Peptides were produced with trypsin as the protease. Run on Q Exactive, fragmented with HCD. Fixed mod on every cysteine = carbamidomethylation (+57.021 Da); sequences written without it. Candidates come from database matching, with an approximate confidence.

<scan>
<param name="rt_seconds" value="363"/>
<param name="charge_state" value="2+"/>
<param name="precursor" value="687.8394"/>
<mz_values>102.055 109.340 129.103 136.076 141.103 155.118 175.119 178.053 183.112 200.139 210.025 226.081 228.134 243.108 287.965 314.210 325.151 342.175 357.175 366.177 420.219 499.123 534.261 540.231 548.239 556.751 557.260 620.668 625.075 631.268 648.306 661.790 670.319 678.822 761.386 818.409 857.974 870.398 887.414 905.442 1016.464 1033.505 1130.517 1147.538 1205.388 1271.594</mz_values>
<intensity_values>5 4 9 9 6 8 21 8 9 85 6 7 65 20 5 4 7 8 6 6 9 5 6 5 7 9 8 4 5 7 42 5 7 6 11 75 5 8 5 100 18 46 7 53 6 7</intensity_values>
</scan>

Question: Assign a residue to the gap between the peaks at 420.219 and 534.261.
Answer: With a residue mass of 114.043, asparagine (N) matches the gap of 114.042.

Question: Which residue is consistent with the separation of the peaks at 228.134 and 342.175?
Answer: They sit 114.041 apart, and that matches asparagine (N) (residue mass 114.043).

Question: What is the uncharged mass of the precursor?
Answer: Mass (neutral) 1373.664 Da, computed as (m/z − 1.00728) × 2.

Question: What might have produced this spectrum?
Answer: NLNQSGLNNSSAR, 99%

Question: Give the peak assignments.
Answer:
  175.12 y1
  200.14 a2
  228.13 b2
  243.11 internal NQ
  325.15 b3-NH3
  342.18 b3
  420.22 y4
  534.26 y5
  557.26 b5
  648.31 y6
  761.39 y7
  818.41 y8
  905.44 y9
  1016.46 y10-NH3
  1033.51 y10
  1130.52 y11-NH3
  1147.54 y11

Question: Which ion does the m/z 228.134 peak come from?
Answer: Peak m/z 228.134 -> b2: the first 2 residues (NL), charge 1+.

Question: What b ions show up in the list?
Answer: b2, b3 and b5.

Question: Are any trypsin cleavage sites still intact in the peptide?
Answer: It has none.

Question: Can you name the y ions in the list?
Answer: y1, y4, y5, y6, y7, y8, y9, y10 and y11.